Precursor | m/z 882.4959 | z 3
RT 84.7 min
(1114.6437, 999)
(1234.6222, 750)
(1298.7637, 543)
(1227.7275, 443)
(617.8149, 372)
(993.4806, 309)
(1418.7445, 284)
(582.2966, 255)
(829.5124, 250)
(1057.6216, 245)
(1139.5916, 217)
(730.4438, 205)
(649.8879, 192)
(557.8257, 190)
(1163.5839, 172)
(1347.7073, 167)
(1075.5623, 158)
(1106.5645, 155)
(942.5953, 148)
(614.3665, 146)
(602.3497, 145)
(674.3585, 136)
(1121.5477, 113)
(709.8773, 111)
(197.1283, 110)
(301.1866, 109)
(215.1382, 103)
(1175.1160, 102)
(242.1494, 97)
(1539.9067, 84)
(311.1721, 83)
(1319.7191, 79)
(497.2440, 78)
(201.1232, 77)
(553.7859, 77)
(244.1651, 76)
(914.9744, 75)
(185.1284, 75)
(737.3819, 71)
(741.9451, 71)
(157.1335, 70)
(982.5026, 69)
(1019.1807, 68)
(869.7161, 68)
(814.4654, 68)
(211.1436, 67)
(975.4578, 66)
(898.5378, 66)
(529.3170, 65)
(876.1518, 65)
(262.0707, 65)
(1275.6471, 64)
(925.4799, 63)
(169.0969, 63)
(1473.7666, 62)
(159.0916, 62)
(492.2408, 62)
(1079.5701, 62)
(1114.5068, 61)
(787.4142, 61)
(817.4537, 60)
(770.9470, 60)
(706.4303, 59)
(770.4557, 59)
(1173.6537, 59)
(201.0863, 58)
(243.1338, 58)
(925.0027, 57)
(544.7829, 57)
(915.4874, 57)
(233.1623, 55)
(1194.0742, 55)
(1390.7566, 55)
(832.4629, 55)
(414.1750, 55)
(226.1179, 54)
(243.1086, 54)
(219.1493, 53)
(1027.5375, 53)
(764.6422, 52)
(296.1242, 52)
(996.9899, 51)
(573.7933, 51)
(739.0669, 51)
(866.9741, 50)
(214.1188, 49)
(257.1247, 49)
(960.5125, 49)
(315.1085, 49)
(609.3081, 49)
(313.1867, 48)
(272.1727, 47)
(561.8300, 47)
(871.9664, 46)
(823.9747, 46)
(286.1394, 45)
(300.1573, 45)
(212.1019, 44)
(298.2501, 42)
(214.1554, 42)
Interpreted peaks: 244.1651 is y(2) | 301.1866 is y(3) | 602.3497 is y(6) | 730.4438 is y(7) | 829.5124 is y(8) | 942.5953 is y(9) | 1057.6216 is y(10) | 529.3170 is y(10)++ | 1114.6437 is y(11) | 557.8257 is y(11)++ | 1227.7275 is y(12) | 614.3665 is y(12)++ | 1298.7637 is y(13) | 649.8879 is y(13)++ | 706.4303 is y(14)++ | 741.9451 is y(15)++ | 1539.9067 is y(16) | 770.4557 is y(16)++ | 201.0863 is b(2) | 993.4806 is b(9) | 497.2440 is b(9)++ | 1106.5645 is b(10) | 553.7859 is b(10)++ | 1163.5839 is b(11) | 582.2966 is b(11)++ | 1234.6222 is b(12) | 617.8149 is b(12)++ | 1347.7073 is b(13) | 674.3585 is b(13)++ | 1418.7445 is b(14) | 709.8773 is b(14)++ | 544.7829 is b(10)-H2O++ | 1319.7191 is a(13) | 1390.7566 is a(14) | 157.1335 is AI-CO internal | 185.1284 is AI internal | 197.1283 is TL-H2O internal | 201.1232 is LS internal | 215.1382 is TL internal | 242.1494 is IGA internal | 286.1394 is IGD internal | 313.1867 is GAIA internal
Call: AEMARLSSFIGAIAIGDLVKSTLGPK (confidence 99%)
Mods: none | Molecular formula: C118H201N31O35S | Monoisotopic mass: 2644.4622 Da | Matched intensity: 68% | Cleavages seen: 15 of 25 | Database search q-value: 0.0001 | Source protein: T-complex protein 1 subunit beta (CCT2, Q9W392) | Location: 20-45 | Taxon: Drosophila melanogaster | Observed mass: 2644.466 Da | Residues whose order the peaks leave open: A1-E2, M3-F9, S21-L23, P25-K26

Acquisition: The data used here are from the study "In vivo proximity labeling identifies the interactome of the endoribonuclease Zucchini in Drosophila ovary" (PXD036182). The sample under study is from Drosophila melanogaster. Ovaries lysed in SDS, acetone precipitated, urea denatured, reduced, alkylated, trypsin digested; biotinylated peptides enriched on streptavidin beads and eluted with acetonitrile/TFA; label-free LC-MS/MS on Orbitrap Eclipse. Recorded for this sample: material: ovary; genotype: transgenic Zucchini-TurboID; treatment: bait: Zucchini-TurboID; extract: streptavidin-enriched biotinylated peptides. The protease here was trypsin. Instrument used: Orbitrap Eclipse. Fragmentation used: HCD.